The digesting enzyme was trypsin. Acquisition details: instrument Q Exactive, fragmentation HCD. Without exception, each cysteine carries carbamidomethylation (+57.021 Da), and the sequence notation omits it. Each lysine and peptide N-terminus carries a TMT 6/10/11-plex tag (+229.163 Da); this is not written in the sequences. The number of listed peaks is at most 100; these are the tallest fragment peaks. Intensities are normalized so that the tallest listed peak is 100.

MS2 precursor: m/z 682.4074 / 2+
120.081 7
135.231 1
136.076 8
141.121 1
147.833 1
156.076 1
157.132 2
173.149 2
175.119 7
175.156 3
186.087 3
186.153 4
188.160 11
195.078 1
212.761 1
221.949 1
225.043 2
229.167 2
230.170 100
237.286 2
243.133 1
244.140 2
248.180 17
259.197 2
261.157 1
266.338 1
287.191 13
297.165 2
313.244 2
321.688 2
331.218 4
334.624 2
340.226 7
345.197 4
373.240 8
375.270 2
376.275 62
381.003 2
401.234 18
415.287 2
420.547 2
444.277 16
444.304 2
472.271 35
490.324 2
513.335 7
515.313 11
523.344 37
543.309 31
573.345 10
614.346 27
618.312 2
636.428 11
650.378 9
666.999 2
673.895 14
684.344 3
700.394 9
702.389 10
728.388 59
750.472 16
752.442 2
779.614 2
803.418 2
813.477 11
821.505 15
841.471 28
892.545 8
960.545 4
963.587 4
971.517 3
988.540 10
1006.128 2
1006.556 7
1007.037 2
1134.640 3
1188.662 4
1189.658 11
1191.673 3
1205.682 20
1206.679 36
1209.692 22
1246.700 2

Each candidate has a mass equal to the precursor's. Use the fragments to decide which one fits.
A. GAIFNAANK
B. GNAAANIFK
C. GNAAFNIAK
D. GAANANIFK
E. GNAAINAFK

Chosen: B (GNAAANIFK). How many b and y ions match? 4 for A, 15 for B, 9 for C, 11 for D and 11 for E.

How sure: 0.99
Peak identities: 120.081 imm. F, 186.087 int. NA, 230.170 cleaved tag, 259.197 a1, 287.191 b1, 373.240 a2, 376.275 y1, 401.234 b2, 444.277 a3, 472.271 b3, 515.313 a4, 523.344 y2, 543.309 b4, 614.346 b5, 636.428 y3, 673.895 prec-NH3²⁺, 700.394 a6, 728.388 b6, 750.472 y4, 813.477 a7, 821.505 y5, 841.471 b7, 892.545 y6, 960.545 a8, 963.587 y7, 971.517 b8-NH3, 988.540 b8